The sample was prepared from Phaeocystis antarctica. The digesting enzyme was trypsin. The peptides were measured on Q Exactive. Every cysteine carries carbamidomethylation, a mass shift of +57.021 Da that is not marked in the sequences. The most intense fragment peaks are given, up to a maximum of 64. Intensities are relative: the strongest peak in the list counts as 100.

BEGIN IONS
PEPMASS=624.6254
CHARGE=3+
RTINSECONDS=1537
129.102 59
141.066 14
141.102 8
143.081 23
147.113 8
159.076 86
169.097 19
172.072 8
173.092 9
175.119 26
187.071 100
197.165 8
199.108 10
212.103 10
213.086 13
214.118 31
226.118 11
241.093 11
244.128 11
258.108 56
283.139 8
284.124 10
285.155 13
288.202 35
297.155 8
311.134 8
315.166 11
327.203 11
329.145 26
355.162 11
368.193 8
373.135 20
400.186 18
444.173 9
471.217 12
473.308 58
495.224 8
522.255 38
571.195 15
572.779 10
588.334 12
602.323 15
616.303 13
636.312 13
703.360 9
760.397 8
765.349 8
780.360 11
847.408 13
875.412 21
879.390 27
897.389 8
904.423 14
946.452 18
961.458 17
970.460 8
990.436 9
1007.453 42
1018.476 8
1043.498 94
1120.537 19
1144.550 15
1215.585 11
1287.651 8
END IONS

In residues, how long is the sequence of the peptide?
It has 20 residues.

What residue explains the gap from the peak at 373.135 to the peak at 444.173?
The two peaks differ by 71.038; this matches alanine (A), residue mass 71.037.

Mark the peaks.
147.113 = y1 +K, 473.308 = y4 +PTK, 588.334 = y5 +D, 703.360 = y6 +D, 875.412 = y8 +GD, 946.452 = y9 +A, 1043.498 = y10 +P, 522.255 = y10(2+), 1144.550 = y11 +T, 572.779 = y11(2+), 1215.585 = y12 +A, 187.071 = b2 +DA, 258.108 = b3 +A, 373.135 = b4 +D, 444.173 = b5 +A, 129.102 = y1-18, 159.076 = a2, 141.102 = int. PA-28, 143.081 = int. AA, 169.097 = int. PA, 173.092 = int. AT, 199.108 = int. TP, 213.086 = int. DP, 214.118 = int. AAA, 226.118 = int. PAG, 244.128 = int. AAT, 285.155 = int. AAAA, 315.166 = int. AAAT, 327.203 = int. PTK, 329.145 = int. AADA

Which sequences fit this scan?
DAADAAAAATPAGDDDPTKK - 0.99

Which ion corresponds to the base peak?
The signal at m/z 187.071 corresponds to b2, namely the first 2 residues (DA), charge 1+.

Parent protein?
Uncharacterized protein (PANT1444_LOCUS9811, A0A7S0EKA1), residues 62 to 81.

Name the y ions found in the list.
y1, y4, y5, y6, y8, y9, y10, y11 and y12.

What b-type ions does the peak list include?
b2, b3, b4 and b5.